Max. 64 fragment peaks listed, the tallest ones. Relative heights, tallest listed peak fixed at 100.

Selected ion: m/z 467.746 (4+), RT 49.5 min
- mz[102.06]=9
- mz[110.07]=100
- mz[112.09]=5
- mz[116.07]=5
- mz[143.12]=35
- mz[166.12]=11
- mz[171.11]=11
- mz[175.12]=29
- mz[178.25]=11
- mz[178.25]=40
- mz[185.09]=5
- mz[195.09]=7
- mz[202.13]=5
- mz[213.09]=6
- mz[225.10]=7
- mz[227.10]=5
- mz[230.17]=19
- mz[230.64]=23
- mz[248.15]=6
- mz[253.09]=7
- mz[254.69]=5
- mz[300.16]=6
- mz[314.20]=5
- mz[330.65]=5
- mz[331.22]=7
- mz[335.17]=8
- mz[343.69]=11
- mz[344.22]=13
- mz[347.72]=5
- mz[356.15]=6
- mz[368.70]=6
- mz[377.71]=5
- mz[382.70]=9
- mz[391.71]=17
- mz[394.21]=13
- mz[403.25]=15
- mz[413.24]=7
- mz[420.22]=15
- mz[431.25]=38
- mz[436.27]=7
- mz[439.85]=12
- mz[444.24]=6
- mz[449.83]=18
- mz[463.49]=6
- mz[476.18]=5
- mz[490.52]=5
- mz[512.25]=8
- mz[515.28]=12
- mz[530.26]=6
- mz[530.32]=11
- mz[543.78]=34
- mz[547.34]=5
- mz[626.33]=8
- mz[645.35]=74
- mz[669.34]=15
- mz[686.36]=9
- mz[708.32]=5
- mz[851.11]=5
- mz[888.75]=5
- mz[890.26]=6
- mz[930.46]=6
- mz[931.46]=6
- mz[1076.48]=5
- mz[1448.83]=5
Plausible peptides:
1) [+229.1629]-NSVDHGIETPEERR | almost certain, 99%
Elemental formula: C74[13C]4H127N24[15N]O28; Calculated monoisotopic mass: 1866.9387 Da; Source protein: Chemotaxis protein CheA (Dhaf_4155, B8FTS1); Species: Desulfitobacterium hafniense
Fragment ions:
| m/z | ion |
|---|---|
| 102.06 | imm(E) |
| 110.07 | imm(H) |
| 112.09 | imm(R-NH3) |
| 143.12 | internal GI-CO |
| 166.12 | y2²⁺ |
| 171.11 | internal GI |
| 175.12 | y1 |
| 195.09 | internal HG |
| 225.10 | internal DH-CO |
| 227.10 | internal PE |
| 230.17 | whole tag |
| 230.64 | y3²⁺ |
| 253.09 | internal DH |
| 300.16 | internal GIE |
| 314.20 | y2-NH3 |
| 331.22 | y2 |
| 335.17 | y5-NH3²⁺ |
| 343.69 | y5²⁺ |
| 344.22 | b1 |
| 356.15 | internal PEE |
| 382.70 | b5-H2O²⁺ |
| 391.71 | b5²⁺ |
| 394.21 | y6²⁺ |
| 403.25 | a2 |
| 413.24 | b2-H2O |
| 420.22 | b6²⁺ |
| 431.25 | b2 |
| 463.49 | precursor-NH3⁴⁺ |
| 512.25 | internal PEER |
| 515.28 | y8²⁺ |
| 530.32 | b3 |
| 543.78 | y9²⁺ |
| 645.35 | b4 |
| 669.34 | y5-NH3 |
| 686.36 | y5 |

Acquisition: The specimen is from Desulfitobacterium hafniense DCB-2. Recorded for this sample: strain: DCB-2; material: cells; extract: OFF-Gel peptide fraction; fraction: 03. The proteins underwent trypsin digestion. The mass spectrometer used was Orbitrap Fusion Lumos, with HCD as the fragmentation method.